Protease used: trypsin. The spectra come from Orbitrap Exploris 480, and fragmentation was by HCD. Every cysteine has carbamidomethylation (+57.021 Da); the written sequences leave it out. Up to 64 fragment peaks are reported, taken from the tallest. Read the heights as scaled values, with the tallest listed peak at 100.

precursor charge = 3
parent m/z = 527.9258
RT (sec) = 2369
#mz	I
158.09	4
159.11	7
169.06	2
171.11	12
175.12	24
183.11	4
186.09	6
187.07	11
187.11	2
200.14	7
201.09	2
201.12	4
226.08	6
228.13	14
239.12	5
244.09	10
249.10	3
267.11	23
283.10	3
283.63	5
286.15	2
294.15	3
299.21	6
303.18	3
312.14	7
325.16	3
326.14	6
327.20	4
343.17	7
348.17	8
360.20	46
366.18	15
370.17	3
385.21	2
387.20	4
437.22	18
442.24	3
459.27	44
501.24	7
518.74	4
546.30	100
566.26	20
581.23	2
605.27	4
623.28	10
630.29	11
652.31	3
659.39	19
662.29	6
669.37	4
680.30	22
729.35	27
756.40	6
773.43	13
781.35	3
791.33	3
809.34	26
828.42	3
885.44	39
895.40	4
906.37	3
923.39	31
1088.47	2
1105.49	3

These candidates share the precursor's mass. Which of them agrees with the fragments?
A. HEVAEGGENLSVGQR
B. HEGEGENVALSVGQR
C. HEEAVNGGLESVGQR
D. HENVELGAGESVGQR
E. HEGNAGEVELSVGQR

The answer is A, HEVAEGGENLSVGQR.

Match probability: 99%
Ion assignments:
m/z 158.09: y1-NH3
m/z 159.11: SV-CO internal
m/z 169.06: EG-H2O internal
m/z 175.12: y1
m/z 183.11: LS-H2O internal
m/z 186.09: GQ internal
m/z 187.07: EG internal
m/z 187.11: SV internal
m/z 201.09: AE internal
m/z 201.12: LS internal
m/z 226.08: EN-H2O internal
m/z 239.12: a2
m/z 244.09: EN internal
m/z 249.10: b2-H2O
m/z 267.11: b2
m/z 283.63: b5^2
m/z 286.15: y2-NH3
m/z 303.18: y2
m/z 312.14: b6^2
m/z 343.17: y3-NH3
m/z 348.17: b3-H2O
m/z 360.20: y3
m/z 366.18: b3
m/z 437.22: b4
m/z 442.24: y4-NH3
m/z 459.27: y4
m/z 518.74: b10^2
m/z 546.30: y5
m/z 566.26: b5
m/z 605.27: b6-H2O
m/z 623.28: b6
m/z 652.31: a7
m/z 659.39: y6
m/z 662.29: b7-H2O
m/z 680.30: b7
m/z 756.40: y7-NH3
m/z 773.43: y7
m/z 781.35: a8
m/z 791.33: b8-H2O
m/z 809.34: b8
m/z 885.44: y8-NH3
m/z 906.37: b9-NH3
m/z 923.39: b9
m/z 1105.49: b11-H2O
Likely also present: AVGVVENPDR, 2+, precursor 528.28. Ions: b2 171.11, b3 228.13, b4 327.20, y3 387.20, y4 501.24, y5 630.29, y6 729.35, y7 828.42